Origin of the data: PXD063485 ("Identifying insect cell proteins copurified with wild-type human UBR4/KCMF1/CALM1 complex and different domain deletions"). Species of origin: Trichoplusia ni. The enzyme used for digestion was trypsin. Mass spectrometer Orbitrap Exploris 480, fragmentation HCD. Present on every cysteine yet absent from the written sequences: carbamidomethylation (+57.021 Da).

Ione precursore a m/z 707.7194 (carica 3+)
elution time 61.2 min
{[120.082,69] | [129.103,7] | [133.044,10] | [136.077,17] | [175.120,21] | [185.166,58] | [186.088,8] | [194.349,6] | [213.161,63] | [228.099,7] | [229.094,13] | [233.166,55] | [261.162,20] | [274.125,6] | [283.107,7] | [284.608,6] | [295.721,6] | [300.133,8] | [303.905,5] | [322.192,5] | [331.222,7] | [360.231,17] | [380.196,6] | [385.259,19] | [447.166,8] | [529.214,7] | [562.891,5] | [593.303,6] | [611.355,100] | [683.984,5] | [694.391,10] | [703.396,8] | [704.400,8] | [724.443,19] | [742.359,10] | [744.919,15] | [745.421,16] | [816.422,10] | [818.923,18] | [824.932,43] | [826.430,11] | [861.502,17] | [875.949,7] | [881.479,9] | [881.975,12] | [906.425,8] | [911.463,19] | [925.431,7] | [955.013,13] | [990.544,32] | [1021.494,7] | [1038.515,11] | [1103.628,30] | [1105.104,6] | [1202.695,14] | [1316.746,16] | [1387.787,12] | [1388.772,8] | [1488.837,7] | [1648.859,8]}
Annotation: 175.12 -> y(1) +R, 385.26 -> y(3) +PL, 611.36 -> y(5) +PE, 724.44 -> y(6) +I, 861.50 -> y(7) +H, 990.54 -> y(8) +E, 1103.63 -> y(9) +I, 1202.70 -> y(10) +V, 1316.75 -> y(11) +N, 1387.79 -> y(12) +A, 694.39 -> y(12) 2+, 1488.84 -> y(13) +T, 744.92 -> y(13) 2+, 1648.86 -> y(14) +C, 824.93 -> y(14) 2+, 881.48 -> y(15) 2+ +I, 955.01 -> y(16) 2+ +F, 213.16 -> b(2) +VL, 360.23 -> b(3) +F, 816.42 -> y(14)-NH3 2+, 185.17 -> a(2), 186.09 -> int. AN, 233.17 -> int. LF-CO, 261.16 -> int. LF, 274.13 -> int. IC, 380.20 -> int. IEH, 447.17 -> int. CTAN, 120.08 -> immonium F, 133.04 -> immonium C(cam), 745.42 -> y(13) 2+ 13C, 881.98 -> y(15) 2+ 13C
Best candidate: VLFICTANVIEHIPEPLR
How sure: 0.99
Alternatives: none
Chemical formula: C97H157N25O26S
Precursor error: -4.2 ppm
Explained intensity: 75%
Protein: Lon protease homolog, mitochondrial (LOC113493795, A0A7E5VH18)
Location: 637-654
Organism: Trichoplusia ni
Order not shown by the fragments: V1-L2, P14-E15, P16-L17